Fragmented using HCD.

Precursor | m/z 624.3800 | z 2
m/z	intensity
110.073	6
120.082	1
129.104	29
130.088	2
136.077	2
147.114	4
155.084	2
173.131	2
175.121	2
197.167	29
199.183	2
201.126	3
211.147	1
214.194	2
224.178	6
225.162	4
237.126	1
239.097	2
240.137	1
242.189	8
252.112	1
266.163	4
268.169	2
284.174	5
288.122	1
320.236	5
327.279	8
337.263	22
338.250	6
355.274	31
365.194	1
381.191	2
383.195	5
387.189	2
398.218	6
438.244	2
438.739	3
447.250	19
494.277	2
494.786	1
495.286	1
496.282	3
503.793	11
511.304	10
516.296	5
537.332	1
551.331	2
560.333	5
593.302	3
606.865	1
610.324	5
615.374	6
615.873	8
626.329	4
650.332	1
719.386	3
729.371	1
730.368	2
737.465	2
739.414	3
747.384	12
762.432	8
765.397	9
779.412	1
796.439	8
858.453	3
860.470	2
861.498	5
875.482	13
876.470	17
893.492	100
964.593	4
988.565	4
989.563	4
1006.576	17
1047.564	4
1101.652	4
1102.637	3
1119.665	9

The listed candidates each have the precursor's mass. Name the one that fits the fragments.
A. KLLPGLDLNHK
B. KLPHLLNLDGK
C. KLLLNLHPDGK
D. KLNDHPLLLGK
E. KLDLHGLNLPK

(A)

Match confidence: confident
Peak assignments: {"110.07": "Imm-H", "129.10": "y1-H2O", "130.09": "y1-NH3", "147.11": "y1", "155.08": "internal-PG", "211.15": "internal-LP", "214.19": "a2", "224.18": "b2-H2O", "225.16": "b2-NH3", "242.19": "b2", "252.11": "internal-NH", "266.16": "y2-H2O", "268.17": "internal-LPG", "284.17": "y2", "327.28": "a3", "337.26": "b3-H2O", "338.25": "b3-NH3", "355.27": "b3", "365.19": "internal-LNH", "381.19": "y3-NH3", "383.20": "internal-PGLD", "398.22": "y3", "438.24": "y8-H2O++", "438.74": "y8-NH3++", "447.25": "y8++", "494.28": "y4-NH3", "494.79": "y9-H2O++", "495.29": "y9-H2O++ iso1", "496.28": "internal-PGLDL", "503.79": "y9++", "511.30": "y4", "551.33": "b10++", "560.33": "y10++", "610.32": "internal-PGLDLN", "615.37": "precursor-H2O++", "615.87": "precursor-NH3++", "626.33": "y5", "737.47": "b7", "739.41": "y6", "779.41": "y7-NH3", "796.44": "y7", "875.48": "y8-H2O", "876.47": "y8-NH3", "893.49": "y8", "964.59": "b9", "988.57": "y9-H2O", "989.56": "y9-H2O iso1", "1006.58": "y9", "1101.65": "b10", "1102.64": "y10-NH3", "1119.67": "y10"}